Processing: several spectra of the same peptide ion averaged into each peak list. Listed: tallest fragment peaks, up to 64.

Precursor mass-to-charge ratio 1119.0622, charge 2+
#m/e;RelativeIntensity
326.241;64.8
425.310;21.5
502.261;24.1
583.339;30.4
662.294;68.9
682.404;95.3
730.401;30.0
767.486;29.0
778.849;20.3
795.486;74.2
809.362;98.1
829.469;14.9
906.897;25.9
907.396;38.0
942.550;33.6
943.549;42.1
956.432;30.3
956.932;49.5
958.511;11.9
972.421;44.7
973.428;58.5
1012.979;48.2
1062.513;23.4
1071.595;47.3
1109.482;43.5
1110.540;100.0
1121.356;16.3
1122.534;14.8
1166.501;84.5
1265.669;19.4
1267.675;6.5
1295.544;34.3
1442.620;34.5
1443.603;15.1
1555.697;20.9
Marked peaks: 326.24 is b3; 425.31 is b4; 502.26 is y4; 662.29 is y5; 682.40 is b6; 767.49 is a7; 795.49 is b7; 809.36 is y6; 906.90 is y14(2+); 907.40 is y14(2+) 13C; 942.55 is b8; 956.43 is y15(2+); 956.93 is y15(2+) 13C; 972.42 is y7; 1012.98 is y16(2+); 1062.51 is y17(2+); 1071.60 is b9; 1109.48 is y8; 1110.54 is p-17(2+); 1166.50 is y9; 1265.67 is b11; 1295.54 is y10; 1442.62 is y11; 1443.60 is y11 13C; 1555.70 is y12
Putative peptide: IVLVQELFEGHYFC(cam)QAQR
Match probability: 99%
Other possibilities: none
Modified residues: carbamidomethylation on C14 | Chemical formula: C102H153N27O28S | Matched intensity: 83%

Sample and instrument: Taxonomy: Zea mays. Peptides were fragmented with CID.